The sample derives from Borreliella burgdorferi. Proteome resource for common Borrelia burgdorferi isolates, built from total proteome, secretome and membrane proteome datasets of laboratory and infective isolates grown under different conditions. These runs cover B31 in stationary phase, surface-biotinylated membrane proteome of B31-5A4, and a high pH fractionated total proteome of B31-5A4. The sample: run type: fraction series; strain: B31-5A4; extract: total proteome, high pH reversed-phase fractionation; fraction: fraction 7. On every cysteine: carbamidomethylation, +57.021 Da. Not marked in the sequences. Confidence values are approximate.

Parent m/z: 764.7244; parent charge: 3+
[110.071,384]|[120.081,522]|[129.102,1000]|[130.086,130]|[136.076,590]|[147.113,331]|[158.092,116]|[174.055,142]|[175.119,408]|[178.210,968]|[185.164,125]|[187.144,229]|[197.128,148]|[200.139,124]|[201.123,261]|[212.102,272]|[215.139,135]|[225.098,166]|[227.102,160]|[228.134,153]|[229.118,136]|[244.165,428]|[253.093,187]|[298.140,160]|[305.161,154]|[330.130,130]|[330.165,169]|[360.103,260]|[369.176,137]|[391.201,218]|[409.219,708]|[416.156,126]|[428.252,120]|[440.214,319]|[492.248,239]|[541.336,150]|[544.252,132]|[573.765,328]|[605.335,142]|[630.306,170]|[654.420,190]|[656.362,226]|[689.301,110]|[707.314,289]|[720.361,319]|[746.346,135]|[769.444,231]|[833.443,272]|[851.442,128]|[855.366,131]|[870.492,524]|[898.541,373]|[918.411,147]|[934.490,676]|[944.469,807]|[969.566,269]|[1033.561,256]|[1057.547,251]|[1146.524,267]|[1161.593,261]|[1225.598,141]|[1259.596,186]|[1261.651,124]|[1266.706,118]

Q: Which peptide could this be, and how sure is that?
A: YKN[Deamidated]HYPNIDIVTLDITM[Oxidation]PK
Certainty: 99%

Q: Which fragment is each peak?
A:
immonium H: 110.071
y1-H2O: 129.102
y1-NH3: 130.086
immonium Y: 136.076
y1: 147.113
y2: 244.165
internal TLD: 330.165
y3: 391.201
internal N[Deamidated]HY: 416.156
y4-CH4SO: 428.252
internal PNID: 440.214
y4: 492.248
y5-CH4SO: 541.336
b4: 544.252
b9(2+): 573.765
y5: 605.335
b10(2+): 630.306
y6-CH4SO: 656.362
b5-H2O: 689.301
b5: 707.314
y6: 720.361
y7-CH4SO: 769.444
y7: 833.443
y8-CH4SO: 870.492
b7: 918.411
y8: 934.490
y9-CH4SO: 969.566
y9: 1033.561
b9: 1146.524
b10: 1259.596

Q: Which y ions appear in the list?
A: y1, y2, y3, y4, y5, y6, y7, y8 and y9.